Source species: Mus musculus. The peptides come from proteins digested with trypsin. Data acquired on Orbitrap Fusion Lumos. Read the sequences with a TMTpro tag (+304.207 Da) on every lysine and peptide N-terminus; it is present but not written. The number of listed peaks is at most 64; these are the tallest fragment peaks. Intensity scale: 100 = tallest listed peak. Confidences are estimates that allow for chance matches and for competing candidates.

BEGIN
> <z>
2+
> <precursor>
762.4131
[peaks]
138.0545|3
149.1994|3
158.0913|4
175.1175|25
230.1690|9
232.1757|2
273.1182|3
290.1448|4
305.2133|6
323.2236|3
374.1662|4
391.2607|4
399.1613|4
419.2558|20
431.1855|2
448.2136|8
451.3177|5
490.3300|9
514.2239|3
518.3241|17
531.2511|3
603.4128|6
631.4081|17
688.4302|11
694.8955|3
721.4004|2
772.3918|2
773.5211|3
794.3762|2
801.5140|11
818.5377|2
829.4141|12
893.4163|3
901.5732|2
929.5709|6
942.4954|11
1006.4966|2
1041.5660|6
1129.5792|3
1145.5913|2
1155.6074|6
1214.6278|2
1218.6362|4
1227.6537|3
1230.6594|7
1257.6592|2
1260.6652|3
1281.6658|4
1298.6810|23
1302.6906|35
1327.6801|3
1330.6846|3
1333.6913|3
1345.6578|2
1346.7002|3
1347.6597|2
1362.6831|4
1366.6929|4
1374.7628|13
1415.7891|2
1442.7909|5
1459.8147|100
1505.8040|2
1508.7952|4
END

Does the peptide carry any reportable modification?
Yes (oxidation on M7 and deamidation on N10).

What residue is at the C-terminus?
Arginine, i.e. R.

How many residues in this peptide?
11 residues long.

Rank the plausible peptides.
NVIGLQM[Oxidation]GTN[Deamidated]R - 0.99

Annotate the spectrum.
158.0913  y1-NH3
175.1175  y1
273.1182  y2-NH3
290.1448  y2
305.2133  intact tag
374.1662  y3-NH3
391.2607  a1
419.2558  b1
431.1855  y4-NH3
448.2136  y4
490.3300  a2
518.3241  b2
531.2511  y5-CH4SO
603.4128  a3
631.4081  b3
688.4302  b4
772.3918  y7-CH4SO
773.5211  a5
801.5140  b5
829.4141  y8-CH4SO
893.4163  y8
901.5732  a6
929.5709  b6
942.4954  y9-CH4SO
1006.4966  y9
1041.5660  y10-CH4SO

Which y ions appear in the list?
y1, y2, y4, y8 and y9.